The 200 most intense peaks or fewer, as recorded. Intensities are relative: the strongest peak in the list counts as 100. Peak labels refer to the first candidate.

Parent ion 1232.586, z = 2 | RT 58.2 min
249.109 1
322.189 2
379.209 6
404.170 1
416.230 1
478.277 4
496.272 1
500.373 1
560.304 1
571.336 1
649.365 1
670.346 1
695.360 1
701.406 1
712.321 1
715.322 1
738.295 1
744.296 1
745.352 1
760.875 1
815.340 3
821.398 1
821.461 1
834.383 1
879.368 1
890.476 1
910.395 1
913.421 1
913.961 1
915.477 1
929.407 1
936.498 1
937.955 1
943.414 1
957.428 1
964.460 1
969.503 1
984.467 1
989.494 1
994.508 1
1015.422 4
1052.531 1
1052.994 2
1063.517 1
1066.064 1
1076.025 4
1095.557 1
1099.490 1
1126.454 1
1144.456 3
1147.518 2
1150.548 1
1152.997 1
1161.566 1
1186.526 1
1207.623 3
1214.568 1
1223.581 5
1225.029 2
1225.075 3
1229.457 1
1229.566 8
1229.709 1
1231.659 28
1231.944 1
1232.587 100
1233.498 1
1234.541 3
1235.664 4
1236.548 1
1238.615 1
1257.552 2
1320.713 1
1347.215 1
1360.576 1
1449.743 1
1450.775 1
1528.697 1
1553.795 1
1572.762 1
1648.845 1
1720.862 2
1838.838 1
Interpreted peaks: y2 = 322.189, y3 = 379.209, y4 = 478.277, b6 = 649.365, y6 = 744.296, y7 = 815.340, b8 = 821.461, y9 = 1015.422, y10-H2O = 1126.454, y10 = 1144.456, y21²⁺ = 1147.518, b12 = 1207.623, precursor-H2O²⁺ = 1223.581, precursor²⁺ = 1232.587, y11 = 1257.552, b13 = 1320.713, b14 = 1449.743, y14 = 1528.697, b17 = 1720.862
Putative peptide: AVVELHTADGTLIEAEAC[Trioxidation]DVGFR, fairly confident
Modifications: trioxidation on C18 | Protein: Beta-galactosidase (lacZ, P00722) | Residues: 312-334 | Precursor neutral mass: 2463.157 Da | Order not shown by the fragments: A1-V2, V3-H6, T7-A8, G10-L12, A15-E16, C18-D19, F22-R23

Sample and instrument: Species of origin: Arabidopsis thaliana. The protein sample was treated with trypsin for digestion. The measurements were made on maXis.